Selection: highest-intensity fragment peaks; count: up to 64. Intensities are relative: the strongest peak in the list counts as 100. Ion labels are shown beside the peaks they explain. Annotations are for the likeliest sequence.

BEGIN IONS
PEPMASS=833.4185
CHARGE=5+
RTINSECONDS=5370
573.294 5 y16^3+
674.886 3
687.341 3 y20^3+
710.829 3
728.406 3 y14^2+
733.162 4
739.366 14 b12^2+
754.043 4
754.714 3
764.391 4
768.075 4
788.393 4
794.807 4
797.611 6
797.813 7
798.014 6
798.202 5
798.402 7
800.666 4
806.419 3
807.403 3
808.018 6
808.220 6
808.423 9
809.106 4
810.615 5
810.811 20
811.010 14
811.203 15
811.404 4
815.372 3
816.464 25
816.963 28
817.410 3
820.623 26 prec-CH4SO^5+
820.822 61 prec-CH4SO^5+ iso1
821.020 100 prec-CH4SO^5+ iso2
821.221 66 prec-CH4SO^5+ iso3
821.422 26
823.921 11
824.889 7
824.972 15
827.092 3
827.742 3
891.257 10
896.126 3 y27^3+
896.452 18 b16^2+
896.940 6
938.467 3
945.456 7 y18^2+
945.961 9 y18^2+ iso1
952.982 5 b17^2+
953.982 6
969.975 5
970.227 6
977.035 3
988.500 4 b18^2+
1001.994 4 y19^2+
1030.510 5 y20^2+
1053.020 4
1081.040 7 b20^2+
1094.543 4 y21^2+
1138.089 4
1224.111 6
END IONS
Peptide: DYNNM(ox)LRRGIIDAVSGIAQGLGDDM(ox)VKNTPAGAASRDRL (prob. 60%); or something else (prob. 40%)
Precursor neutral mass: 4162.056 Da

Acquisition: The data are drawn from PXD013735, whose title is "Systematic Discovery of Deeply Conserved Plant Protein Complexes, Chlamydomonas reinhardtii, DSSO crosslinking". Biological source: Chlamydomonas reinhardtii. Native lysate fractionated on BioSep SEC-s-4000; fractions crosslinked with 0.5 mM DSSO for 1 h, ultrafiltered, reduced/alkylated, digested with trypsin or chymotrypsin, C18 desalted; Orbitrap Fusion Lumos, 135 min data-dependent MS2 (CID) and MS3 (HCD) crosslink method. The sample: run type: fraction series; strain: UTEX 90; material: whole-cell native extract; treatment: DSSO crosslinking (0.5 mM, 1 hour); extract: size exclusion chromatography fraction of native extract; fraction: SEC fraction 15. Protein digestion was performed with chymotrypsin. Setup: Orbitrap Fusion Lumos, CID.